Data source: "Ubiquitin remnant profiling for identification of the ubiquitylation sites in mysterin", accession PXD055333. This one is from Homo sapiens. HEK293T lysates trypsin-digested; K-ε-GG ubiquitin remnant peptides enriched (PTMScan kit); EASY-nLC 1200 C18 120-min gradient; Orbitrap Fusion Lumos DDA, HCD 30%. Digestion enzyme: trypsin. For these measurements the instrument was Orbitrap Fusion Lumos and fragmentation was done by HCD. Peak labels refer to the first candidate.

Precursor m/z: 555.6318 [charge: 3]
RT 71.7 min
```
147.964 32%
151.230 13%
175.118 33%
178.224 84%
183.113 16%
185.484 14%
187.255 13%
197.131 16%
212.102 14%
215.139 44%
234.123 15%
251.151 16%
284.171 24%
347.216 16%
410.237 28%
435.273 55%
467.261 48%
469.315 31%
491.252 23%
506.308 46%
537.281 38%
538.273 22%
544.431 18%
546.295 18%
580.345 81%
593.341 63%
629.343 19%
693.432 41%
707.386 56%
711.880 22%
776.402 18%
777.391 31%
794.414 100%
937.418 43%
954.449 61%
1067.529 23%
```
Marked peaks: y1 175.118, y3 435.273, y4 506.308, y5 593.341, y6 707.386, y7 794.414, y8 954.449, y9 1067.529, y11(2+) 711.880, y7-H2O 776.402, y7-NH3 777.391, y8-NH3 937.418, b3-H2O 467.261, b4-H2O 580.345, b5-H2O 693.432, b5-H2O(2+) 347.216, a2 215.139, internal LK[GG]L 469.315, internal K[GG]LLC[Carbamidomethyl] 629.343
Best match: ELK[GG]LLC[Carbamidomethyl]SNSAFLR
Estimated probability: 0.99
PTMs: a diglycine remnant of ubiquitin on K3 and carbamidomethylation on C6
Monoisotopic mass: 1663.8716 Da
Precursor mass error: +1.2 ppm
Intensity explained: 67%
Bond coverage: 9 of 12
Source protein: NEDD8-activating enzyme E1 regulatory subunit (NAE1, Q13564)
Precursor neutral mass: 1663.874 Da
Order not fixed by the main ion series: E1-L2, K3-L4, F11-L12